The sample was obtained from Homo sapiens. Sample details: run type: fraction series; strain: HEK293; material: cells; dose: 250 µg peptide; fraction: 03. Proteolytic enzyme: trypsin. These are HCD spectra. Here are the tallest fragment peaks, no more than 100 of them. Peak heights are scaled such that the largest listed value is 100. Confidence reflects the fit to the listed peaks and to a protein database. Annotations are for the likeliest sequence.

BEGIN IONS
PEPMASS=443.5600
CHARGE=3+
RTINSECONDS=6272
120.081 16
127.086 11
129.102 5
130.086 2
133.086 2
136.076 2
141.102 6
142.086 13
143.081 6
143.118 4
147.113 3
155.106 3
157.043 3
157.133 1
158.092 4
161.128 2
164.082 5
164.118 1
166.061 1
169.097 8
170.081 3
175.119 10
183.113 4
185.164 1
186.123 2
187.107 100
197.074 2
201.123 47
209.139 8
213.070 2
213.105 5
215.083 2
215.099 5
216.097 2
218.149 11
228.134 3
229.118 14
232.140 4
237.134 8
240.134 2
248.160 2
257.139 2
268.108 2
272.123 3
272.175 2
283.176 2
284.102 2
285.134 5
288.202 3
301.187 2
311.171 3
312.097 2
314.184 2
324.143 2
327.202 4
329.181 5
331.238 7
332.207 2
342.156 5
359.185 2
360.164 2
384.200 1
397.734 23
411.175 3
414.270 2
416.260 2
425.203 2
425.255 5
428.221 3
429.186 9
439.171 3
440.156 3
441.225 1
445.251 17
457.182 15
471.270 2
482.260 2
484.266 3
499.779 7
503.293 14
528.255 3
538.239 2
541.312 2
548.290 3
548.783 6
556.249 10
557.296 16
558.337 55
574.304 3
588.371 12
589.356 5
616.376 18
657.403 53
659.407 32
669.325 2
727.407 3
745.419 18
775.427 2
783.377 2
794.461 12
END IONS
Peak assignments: 175.119 [y1 +R]; 232.140 [y2 +G]; 445.251 [y4 +NV]; 558.337 [y5 +I]; 657.403 [y6 +V]; 794.461 [y7 +H]; 397.734 [y7^2+]; 471.270 [y8^2+ +F]; 499.779 [y9^2+ +G]; 557.296 [y10^2+ +D]; 158.092 [y1-NH3]; 314.184 [y3-NH3]; 428.221 [y4-NH3]; 541.312 [y5-NH3]; 548.290 [y10-H2O^2+]; 187.107 [a2]; 209.139 [internal-HV-CO]; 228.134 [internal-IN]; 237.134 [internal-HV]; 257.139 [internal-FH-CO]; 272.123 [internal-VDG]; 285.134 [internal-FH]; 327.202 [internal-VIN]; 342.156 [internal-GFH]; 384.200 [internal-FHV]; 441.225 [internal-GFHV]; 457.182 [internal-DGFH]; 120.081 [imm(F)]
Interpretation: DVDGFHVINVGR selected as M+1
How sure: moderate, 70%